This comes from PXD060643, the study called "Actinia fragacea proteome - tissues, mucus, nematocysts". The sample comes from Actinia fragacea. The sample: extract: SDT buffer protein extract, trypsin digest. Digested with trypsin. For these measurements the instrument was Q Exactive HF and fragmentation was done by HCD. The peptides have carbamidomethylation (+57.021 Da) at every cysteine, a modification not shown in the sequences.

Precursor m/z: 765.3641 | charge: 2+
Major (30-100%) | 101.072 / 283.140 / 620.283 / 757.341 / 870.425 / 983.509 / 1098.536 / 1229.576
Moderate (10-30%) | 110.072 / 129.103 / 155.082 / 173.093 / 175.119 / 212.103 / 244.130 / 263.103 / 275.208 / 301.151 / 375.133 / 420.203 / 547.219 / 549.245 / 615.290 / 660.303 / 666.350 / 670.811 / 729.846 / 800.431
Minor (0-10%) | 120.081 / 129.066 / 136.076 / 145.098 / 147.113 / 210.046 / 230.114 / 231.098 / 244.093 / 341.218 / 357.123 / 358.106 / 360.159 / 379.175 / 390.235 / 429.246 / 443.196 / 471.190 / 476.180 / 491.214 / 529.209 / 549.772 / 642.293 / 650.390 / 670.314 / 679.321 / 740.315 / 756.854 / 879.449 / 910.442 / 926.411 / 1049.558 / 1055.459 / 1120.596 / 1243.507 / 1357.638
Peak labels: 175.119 y1 +R, 420.203 y3 +NM, 549.245 y4 +E, 620.283 y5 +A, 757.341 y6 +H, 379.175 y6^2, 870.425 y7 +I, 983.509 y8 +I, 1098.536 y9 +D, 549.772 y9^2, 1229.576 y10 +M, 615.290 y10^2, 1357.638 y11 +Q, 679.321 y11^2, 729.846 y12^2 +T, 173.093 b2 +AT, 301.151 b3 +Q, 547.219 b5 +MD, 660.303 b6 +I, 910.442 b8 +IH, 740.315 y6-NH3, 670.314 y11-H2O^2, 670.811 y11-NH3^2, 155.082 b2-H2O, 283.140 b3-H2O, 529.209 b5-H2O, 642.293 b6-H2O, 145.098 a2, 756.854 parent-NH3^2, 212.103 internal TQ-H2O, 230.114 internal TQ, 244.093 internal EN, 360.159 internal MDI, 375.133 internal QMD, 476.180 internal TQMD, 101.072 immonium Q, 110.072 immonium H
Possible sequences:
- ATQMDIIHAENMR [0.99]
Mods: none; Elemental formula: C62H104N20O21S2; Monoisotopic mass: 1528.7126 Da; Mass error: +0.7 ppm; Bond coverage: 11 of 12; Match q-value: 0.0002; Residues the ladder does not order: N11-M12